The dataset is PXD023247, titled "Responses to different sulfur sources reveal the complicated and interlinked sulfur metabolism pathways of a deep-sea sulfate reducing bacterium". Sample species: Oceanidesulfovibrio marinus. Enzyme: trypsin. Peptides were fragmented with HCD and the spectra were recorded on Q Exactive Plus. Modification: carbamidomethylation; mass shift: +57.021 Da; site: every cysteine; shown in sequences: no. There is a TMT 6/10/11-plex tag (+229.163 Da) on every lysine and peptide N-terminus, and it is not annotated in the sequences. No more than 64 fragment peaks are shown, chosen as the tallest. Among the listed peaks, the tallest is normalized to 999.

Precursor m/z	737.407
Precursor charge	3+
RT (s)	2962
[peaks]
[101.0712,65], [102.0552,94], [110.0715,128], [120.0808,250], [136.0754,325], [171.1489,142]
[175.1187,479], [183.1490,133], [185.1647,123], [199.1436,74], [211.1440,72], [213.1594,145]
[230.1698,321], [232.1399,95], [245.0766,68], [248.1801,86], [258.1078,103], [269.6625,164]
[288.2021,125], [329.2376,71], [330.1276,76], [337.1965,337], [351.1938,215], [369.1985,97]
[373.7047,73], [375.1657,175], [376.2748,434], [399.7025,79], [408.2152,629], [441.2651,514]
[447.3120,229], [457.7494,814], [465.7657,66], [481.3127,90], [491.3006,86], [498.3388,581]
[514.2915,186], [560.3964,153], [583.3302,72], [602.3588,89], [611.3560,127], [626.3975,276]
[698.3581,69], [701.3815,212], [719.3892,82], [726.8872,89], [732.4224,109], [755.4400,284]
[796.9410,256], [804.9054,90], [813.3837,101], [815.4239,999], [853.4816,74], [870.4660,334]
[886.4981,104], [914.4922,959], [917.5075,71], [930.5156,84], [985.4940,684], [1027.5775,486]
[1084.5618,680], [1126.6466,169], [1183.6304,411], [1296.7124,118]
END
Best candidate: PNPYNVLVVDDEQPILR
Confidence: 0.99
Theoretical neutral mass: 2209.1946 Da
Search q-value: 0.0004
Residues whose order the peaks leave open: P1-N2, P3-Y4, P14-I15
Annotation: Q immonium = 101.0712; E immonium = 102.0552; Y immonium = 136.0754; internal VV-28 = 171.1489; y1 = 175.1187; internal PI-28 = 183.1490; internal VL-28 = 185.1647; internal VV = 199.1436; internal PI = 211.1440; internal VL = 213.1594; whole tag = 230.1698; internal DE = 245.0766; internal EQ = 258.1078; y2 = 288.2021; internal VDD = 330.1276; internal NPY = 375.1657; b2 = 441.2651; y4-17 = 481.3127; y4 = 498.3388; y5 = 626.3975; b4 = 701.3815; y6 = 755.4400; b5 = 815.4239; y7 = 870.4660; a6 = 886.4981; b6 = 914.4922; y8 = 985.4940; b7 = 1027.5775; y9 = 1084.5618; b8 = 1126.6466; y10 = 1183.6304; y11 = 1296.7124